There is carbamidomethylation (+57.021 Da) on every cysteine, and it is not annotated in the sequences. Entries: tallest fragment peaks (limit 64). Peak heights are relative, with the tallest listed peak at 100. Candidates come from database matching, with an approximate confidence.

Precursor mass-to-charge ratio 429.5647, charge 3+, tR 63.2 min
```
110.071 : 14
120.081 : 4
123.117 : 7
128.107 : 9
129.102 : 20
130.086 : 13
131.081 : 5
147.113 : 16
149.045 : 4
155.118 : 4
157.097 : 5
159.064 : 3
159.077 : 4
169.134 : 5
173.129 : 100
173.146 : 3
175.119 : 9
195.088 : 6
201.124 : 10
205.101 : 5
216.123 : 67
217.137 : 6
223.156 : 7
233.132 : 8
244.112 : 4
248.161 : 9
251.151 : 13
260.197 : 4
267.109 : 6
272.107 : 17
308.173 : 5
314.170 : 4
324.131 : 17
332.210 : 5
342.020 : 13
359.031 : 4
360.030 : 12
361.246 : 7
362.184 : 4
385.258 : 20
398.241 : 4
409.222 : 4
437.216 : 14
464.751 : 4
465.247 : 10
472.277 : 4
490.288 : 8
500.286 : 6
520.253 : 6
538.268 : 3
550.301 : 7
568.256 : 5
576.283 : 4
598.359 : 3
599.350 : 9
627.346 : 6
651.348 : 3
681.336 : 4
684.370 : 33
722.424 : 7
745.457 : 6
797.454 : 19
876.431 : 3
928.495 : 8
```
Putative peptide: TVGTMLGHELTK (confidence 99%)
Molecular formula: C55H95N15O18S | Monoisotopic mass: 1285.6700 Da | Error: +1.7 ppm | Matched intensity: 47% | Bonds covered: 9 of 11 | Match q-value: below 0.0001 | Protein match: Glutamate synthase [NADPH] large chain (gltB, P96218) | Location: 1278-1289 | Protein's organism: Mycobacterium tuberculosis | Order not shown by the fragments: T1-V2, G3-T4
Peak annotations:
m/z 147.113: y1
m/z 248.161: y2
m/z 361.246: y3
m/z 490.288: y4
m/z 627.346: y5
m/z 684.370: y6
m/z 797.454: y7
m/z 928.495: y8
m/z 464.751: y8^2
m/z 201.124: b2
m/z 129.102: y1-H2O
m/z 130.086: y1-NH3
m/z 472.277: y4-H2O
m/z 173.129: a2
m/z 308.173: internal LGH
m/z 324.131: internal GHE
m/z 437.216: internal LGHE
m/z 110.071: imm(H)

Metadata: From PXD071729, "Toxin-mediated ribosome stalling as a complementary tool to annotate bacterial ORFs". Sample source (organism): Mycobacterium tuberculosis H37Rv. The proteins had been digested by trypsin. MS/MS acquired on Orbitrap Eclipse.